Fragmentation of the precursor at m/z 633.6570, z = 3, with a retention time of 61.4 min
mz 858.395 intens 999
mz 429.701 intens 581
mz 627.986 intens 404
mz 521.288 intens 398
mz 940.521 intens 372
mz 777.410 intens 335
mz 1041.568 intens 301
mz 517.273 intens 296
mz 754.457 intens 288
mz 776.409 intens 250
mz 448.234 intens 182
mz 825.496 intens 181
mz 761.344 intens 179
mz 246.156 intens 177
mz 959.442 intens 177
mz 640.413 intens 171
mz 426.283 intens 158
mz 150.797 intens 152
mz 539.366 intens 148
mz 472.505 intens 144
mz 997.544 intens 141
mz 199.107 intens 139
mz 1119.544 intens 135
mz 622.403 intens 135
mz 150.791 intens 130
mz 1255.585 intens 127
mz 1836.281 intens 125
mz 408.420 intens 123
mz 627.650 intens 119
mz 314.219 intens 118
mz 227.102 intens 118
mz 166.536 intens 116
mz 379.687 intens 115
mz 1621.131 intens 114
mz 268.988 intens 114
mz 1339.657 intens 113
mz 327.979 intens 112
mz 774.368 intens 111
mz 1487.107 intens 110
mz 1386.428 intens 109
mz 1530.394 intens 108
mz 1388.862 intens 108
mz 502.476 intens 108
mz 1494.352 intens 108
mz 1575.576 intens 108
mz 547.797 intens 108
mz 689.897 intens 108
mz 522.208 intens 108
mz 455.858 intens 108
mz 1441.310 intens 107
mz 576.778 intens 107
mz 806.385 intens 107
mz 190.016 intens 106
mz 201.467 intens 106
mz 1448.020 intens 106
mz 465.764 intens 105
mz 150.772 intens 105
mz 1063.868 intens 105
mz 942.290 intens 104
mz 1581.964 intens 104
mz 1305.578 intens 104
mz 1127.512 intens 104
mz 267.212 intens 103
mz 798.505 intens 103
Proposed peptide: RLGVLTNADTPEDAAEAR, probability 99%
Chemical formula: C78H131N25O30 | Monoisotopic mass: 1897.9494 Da | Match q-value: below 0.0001 | Taxon: Chlamydomonas reinhardtii | Neutral mass: 1897.949 Da
Peak assignments:
mz 858.395 intens 999 y8
mz 429.701 intens 581 y8^2
mz 627.986 intens 404 precursor-17^3
mz 521.288 intens 398 b10^2
mz 940.521 intens 372 b9
mz 777.410 intens 335 none
mz 1041.568 intens 301 b10
mz 517.273 intens 296 y5
mz 754.457 intens 288 b7
mz 776.409 intens 250 none
mz 448.234 intens 182 none
mz 825.496 intens 181 b8
mz 761.344 intens 179 y7
mz 246.156 intens 177 y2
mz 959.442 intens 177 y9
mz 640.413 intens 171 b6
mz 426.283 intens 158 b4
mz 150.797 intens 152 none
mz 539.366 intens 148 b5
mz 472.505 intens 144 none
mz 997.544 intens 141 none
mz 199.107 intens 139 int TP
mz 1119.544 intens 135 none
mz 622.403 intens 135 b6-18
mz 150.791 intens 130 none
mz 1255.585 intens 127 none
mz 1836.281 intens 125 none
mz 408.420 intens 123 none
mz 627.650 intens 119 precursor-18^3
mz 314.219 intens 118 none
mz 227.102 intens 118 int PE
mz 166.536 intens 116 none
mz 379.687 intens 115 none
mz 1621.131 intens 114 none
mz 268.988 intens 114 none
mz 1339.657 intens 113 none
mz 327.979 intens 112 none
mz 774.368 intens 111 none
mz 1487.107 intens 110 none
mz 1386.428 intens 109 none
mz 1530.394 intens 108 none
mz 1388.862 intens 108 none
mz 502.476 intens 108 none
mz 1494.352 intens 108 none
mz 1575.576 intens 108 none
mz 547.797 intens 108 none
mz 689.897 intens 108 none
mz 522.208 intens 108 none
mz 455.858 intens 108 none
mz 1441.310 intens 107 none
mz 576.778 intens 107 none
mz 806.385 intens 107 y16-18^2
mz 190.016 intens 106 none
mz 201.467 intens 106 none
mz 1448.020 intens 106 none
mz 465.764 intens 105 none
mz 150.772 intens 105 none
mz 1063.868 intens 105 none
mz 942.290 intens 104 none
mz 1581.964 intens 104 none
mz 1305.578 intens 104 none
mz 1127.512 intens 104 none
mz 267.212 intens 103 none
mz 798.505 intens 103 none

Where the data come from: Material from Chlamydomonas reinhardtii was analysed. The sample: material: soluble secretome of mating gametes; extract: SDS-PAGE gel slice, tryptic digest. Protease: trypsin. Acquisition was done on Orbitrap Fusion.